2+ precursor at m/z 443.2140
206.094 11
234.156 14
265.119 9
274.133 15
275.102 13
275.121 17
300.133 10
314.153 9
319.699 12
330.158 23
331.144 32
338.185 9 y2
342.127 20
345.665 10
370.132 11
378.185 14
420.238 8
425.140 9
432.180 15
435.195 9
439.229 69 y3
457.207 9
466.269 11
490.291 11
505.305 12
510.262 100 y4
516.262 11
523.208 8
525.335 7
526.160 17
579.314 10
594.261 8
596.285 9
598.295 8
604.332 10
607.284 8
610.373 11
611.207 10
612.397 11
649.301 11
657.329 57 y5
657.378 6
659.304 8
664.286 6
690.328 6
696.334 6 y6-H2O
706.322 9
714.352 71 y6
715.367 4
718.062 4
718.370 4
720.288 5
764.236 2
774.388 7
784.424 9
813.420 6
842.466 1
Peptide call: GNGFATYR (99%)
Elemental formula: C39H56N12O12
Intensity explained: 38%
Cleavages seen: 5 of 7
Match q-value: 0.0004
Species: Escherichia coli
Measured neutral mass: 884.413 Da
Order not shown by the fragments: G1-N2, Y7-R8

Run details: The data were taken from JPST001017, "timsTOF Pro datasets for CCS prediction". organism=Escherichia coli. Sample details: run type: fraction series; extract: tryptic digest, SCX StageTip fractionation; fraction: SCX fraction 1. Protease: trypsin. These spectra were measured on timsTOF Pro.